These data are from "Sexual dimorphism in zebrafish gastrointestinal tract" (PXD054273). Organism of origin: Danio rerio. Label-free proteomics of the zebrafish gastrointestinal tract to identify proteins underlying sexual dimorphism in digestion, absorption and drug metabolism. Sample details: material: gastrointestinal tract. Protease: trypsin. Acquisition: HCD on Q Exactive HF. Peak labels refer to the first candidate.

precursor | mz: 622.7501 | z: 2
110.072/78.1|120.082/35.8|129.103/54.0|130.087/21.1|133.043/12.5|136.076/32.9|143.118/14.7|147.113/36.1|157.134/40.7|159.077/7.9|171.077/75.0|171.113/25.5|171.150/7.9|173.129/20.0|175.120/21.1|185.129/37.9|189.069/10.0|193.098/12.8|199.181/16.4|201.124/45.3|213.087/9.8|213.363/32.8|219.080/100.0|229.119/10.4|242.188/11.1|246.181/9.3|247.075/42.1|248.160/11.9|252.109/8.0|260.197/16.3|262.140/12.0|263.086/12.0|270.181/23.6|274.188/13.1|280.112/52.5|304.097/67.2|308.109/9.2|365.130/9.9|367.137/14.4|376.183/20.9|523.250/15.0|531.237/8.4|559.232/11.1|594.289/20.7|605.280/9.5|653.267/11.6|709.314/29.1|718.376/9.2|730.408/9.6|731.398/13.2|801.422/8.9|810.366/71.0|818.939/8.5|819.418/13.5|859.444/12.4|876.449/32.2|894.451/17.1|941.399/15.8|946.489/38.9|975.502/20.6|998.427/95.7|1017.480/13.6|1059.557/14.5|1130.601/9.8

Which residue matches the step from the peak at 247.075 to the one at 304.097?
Difference 57.022, in line with glycine (G) (residue mass 57.021).

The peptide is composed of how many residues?
11 amino acid residues.

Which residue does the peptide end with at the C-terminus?
Lysine, symbol K.

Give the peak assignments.
147.113 y1 +K, 262.140 y2 +D, 376.183 y3 +N, 523.250 y4 +F, 594.289 y5 +A, 709.314 y6 +D, 810.366 y7 +T, 941.399 y8 +M, 998.427 y9 +G, 247.075 b2 +DM, 304.097 b3 +G, 129.103 y1-H2O, 130.087 y1-NH3, 219.080 a2, 120.082 F immonium

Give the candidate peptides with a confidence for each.
DMGMTDAFNDK (firm)

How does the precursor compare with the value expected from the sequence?
With a calculated m/z of 622.7497, the error comes to +0.6 ppm.

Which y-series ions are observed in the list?
y1, y2, y3, y4, y5, y6, y7, y8 and y9.